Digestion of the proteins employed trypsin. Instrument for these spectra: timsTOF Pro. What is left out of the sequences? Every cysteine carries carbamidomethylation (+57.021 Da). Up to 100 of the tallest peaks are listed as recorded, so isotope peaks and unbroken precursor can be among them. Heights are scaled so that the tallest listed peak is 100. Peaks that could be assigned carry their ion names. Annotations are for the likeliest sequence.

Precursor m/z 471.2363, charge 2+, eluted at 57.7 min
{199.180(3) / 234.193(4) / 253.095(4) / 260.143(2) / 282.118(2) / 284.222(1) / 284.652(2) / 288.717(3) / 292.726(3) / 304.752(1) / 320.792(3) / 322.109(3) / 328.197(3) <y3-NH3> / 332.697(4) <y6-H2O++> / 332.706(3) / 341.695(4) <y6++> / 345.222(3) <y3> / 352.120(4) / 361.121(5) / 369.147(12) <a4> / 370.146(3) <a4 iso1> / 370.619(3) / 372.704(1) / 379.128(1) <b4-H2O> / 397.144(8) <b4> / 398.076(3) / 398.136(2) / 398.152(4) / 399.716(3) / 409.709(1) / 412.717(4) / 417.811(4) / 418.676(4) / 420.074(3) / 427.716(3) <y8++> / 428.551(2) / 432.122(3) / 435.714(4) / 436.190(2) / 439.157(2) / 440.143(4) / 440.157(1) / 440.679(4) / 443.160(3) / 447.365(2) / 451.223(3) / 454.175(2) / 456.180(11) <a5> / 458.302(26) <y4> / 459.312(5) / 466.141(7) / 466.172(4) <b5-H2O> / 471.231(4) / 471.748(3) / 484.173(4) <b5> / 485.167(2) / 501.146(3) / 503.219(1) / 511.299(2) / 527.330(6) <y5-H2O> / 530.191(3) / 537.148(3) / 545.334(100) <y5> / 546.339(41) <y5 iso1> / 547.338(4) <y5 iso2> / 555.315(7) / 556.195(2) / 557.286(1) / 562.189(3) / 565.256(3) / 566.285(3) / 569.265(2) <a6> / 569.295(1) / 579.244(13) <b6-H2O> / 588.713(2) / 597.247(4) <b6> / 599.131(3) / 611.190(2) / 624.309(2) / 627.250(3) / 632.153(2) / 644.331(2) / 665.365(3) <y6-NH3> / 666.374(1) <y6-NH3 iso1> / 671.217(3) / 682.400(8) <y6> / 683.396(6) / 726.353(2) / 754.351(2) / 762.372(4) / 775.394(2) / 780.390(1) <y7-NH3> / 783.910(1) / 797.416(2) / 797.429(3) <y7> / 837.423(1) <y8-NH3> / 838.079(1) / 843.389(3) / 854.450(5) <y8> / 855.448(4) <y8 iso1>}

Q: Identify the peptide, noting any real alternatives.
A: SGDHSIIGR, confident